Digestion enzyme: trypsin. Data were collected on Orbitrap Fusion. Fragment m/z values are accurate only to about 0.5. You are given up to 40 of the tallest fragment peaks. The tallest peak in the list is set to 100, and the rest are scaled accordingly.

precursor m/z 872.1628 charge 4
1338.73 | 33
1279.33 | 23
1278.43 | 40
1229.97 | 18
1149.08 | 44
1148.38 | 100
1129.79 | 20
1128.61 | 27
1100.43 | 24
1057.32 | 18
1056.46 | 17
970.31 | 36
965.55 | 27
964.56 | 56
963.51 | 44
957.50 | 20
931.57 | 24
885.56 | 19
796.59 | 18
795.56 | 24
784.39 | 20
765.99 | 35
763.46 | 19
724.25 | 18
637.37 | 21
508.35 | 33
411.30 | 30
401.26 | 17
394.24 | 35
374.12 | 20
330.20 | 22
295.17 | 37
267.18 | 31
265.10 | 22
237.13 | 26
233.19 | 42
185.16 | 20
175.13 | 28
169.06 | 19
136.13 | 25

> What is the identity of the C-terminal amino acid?
That is arginine (R).

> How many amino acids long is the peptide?
Residues: 31.

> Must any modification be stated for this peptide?
Yes. Modification(s): oxidation on M1 and oxidation on M6.

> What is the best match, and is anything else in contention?
M[+15.9949]FVQDM[+15.9949]FPYPSGDGLHVGHPLGYIATDVYAR, probability 0.99

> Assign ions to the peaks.
175.13 is y1 | 508.35 is y4 | 795.56 is y7 | 1128.61 is y10 | 1338.73 is y12 | 970.31 is y18²⁺ | 1056.46 is y20²⁺ | 1148.38 is y22²⁺ | 765.99 is y22³⁺ | 1229.97 is y23²⁺ | 1278.43 is y24²⁺ | 295.17 is b2 | 394.24 is b3 | 637.37 is b5 | 784.39 is b6 | 931.57 is b7 | 267.18 is a2 | 136.13 is Imm-Y | 1129.79 is y10 13C